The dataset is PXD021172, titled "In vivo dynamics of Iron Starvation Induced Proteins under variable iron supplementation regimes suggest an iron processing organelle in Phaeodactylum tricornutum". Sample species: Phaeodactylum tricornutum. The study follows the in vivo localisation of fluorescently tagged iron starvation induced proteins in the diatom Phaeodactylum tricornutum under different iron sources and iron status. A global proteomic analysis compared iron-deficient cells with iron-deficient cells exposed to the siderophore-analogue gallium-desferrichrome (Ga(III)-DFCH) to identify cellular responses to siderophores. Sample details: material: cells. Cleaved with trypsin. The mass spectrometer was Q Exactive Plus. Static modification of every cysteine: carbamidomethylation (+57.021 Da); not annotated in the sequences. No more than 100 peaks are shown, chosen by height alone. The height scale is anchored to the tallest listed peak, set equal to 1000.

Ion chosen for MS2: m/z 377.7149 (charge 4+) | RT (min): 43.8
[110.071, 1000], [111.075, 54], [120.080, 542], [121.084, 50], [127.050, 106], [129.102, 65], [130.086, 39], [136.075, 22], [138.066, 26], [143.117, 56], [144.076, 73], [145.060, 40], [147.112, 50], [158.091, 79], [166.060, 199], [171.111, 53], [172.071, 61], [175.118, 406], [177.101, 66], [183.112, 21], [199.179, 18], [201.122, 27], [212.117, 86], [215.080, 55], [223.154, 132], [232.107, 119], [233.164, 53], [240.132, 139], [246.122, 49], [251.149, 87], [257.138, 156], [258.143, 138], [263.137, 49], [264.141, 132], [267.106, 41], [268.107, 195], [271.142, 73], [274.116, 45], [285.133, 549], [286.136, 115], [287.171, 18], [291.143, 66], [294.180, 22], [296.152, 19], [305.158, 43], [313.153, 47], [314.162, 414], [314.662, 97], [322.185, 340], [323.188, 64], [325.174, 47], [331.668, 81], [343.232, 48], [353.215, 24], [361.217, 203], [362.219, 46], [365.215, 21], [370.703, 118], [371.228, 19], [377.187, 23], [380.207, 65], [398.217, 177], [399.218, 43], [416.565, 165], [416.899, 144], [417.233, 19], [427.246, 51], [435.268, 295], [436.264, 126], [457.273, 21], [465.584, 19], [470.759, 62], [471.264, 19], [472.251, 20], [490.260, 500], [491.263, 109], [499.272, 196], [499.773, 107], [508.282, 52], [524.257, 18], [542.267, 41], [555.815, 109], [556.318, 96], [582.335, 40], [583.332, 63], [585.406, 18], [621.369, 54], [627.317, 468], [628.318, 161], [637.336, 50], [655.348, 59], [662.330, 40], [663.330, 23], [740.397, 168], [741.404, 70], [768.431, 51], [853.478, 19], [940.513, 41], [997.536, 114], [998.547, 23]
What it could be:
1) LFHIGSLLHESVR, probability 99%
Monoisotopic mass: 1506.8307 Da | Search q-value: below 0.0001 | Species: Phaeodactylum tricornutum | Precursor neutral mass: 1506.830 Da | Residues the ladder does not order: S11-V12
Ions assigned: immonium H = 110.071; immonium H isotope = 111.075; immonium F = 120.080; immonium F isotope = 121.084; int GS-H2O = 127.050; int IG-CO = 143.117; int GS = 145.060; y1-NH3 = 158.091; int IG = 171.111; y1 = 175.118; int SL-H2O = 183.112; int SL = 201.122; int HI-CO = 223.154; a2 = 233.164; int IGS-H2O = 240.132; int HI = 251.149; int FH-CO = 257.138; int IGS = 258.143; int HE = 267.106; int FH = 285.133; int FH isotope = 286.136; y5-H2O++ = 305.158; y5++ = 314.162; y5++ isotope = 314.662; y3 = 361.217; y3 isotope = 362.219; y6++ = 370.703; int IGSL = 371.228; b3-H2O = 380.207; b3 = 398.217; b3 isotope = 399.218; y11+++ = 416.565; y11+++ isotope = 416.899; y11+++ 2nd isotope = 417.233; y7++ = 427.246; y12+++ = 465.584; y8++ = 470.759; y8++ isotope = 471.264; y4-H2O = 472.251; y4 = 490.260; y4 isotope = 491.263; y9++ = 499.272; y9++ isotope = 499.773; y10++ = 555.815; y10++ isotope = 556.318; y5 = 627.317; y5 isotope = 628.318; b6-H2O = 637.336; b6 = 655.348; y6 = 740.397; y6 isotope = 741.404; b7 = 768.431; y7 = 853.478; y8 = 940.513; y9 = 997.536; y9 isotope = 998.547